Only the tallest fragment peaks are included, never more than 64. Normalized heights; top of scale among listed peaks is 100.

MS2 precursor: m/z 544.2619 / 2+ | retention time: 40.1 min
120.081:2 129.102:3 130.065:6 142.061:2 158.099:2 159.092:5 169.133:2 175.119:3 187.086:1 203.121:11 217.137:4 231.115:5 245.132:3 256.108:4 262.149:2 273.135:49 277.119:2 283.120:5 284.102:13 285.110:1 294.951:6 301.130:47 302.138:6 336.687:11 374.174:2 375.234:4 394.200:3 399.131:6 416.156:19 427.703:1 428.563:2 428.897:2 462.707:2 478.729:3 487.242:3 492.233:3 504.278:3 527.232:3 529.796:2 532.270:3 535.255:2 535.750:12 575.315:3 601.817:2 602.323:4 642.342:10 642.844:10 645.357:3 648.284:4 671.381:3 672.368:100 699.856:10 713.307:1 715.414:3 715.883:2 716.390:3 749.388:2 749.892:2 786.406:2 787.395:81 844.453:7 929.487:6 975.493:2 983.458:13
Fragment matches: 175.119 y1; 262.149 y2; 375.234 y3; 504.278 y4; 575.315 y5; 672.368 y6; 336.687 y6²⁺; 787.395 y7; 394.200 y7²⁺; 487.242 y8²⁺; 301.130 b2; 416.156 b3; 478.729 y8-NH3²⁺; 283.120 b2-H2O; 284.102 b2-NH3; 399.131 b3-NH3; 273.135 a2; 535.255 prec-H2O²⁺; 535.750 prec-NH3²⁺; 159.092 imm. W
Rank 1: NWDPAQ[+0.9840]LSR [0.99]
Formula: C47H70N14O16
Precursor mass error: -0.2 ppm
Intensity explained: 69%
Source protein: Vacuolar protein sorting-associated protein 45 (VPS45, Q9NRW7)
Location: 149-157
Protein's organism: Homo sapiens
Stretches of unproven order: none

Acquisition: Sample origin: Homo sapiens. Proteins were subjected to digestion with trypsin. These are HCD spectra.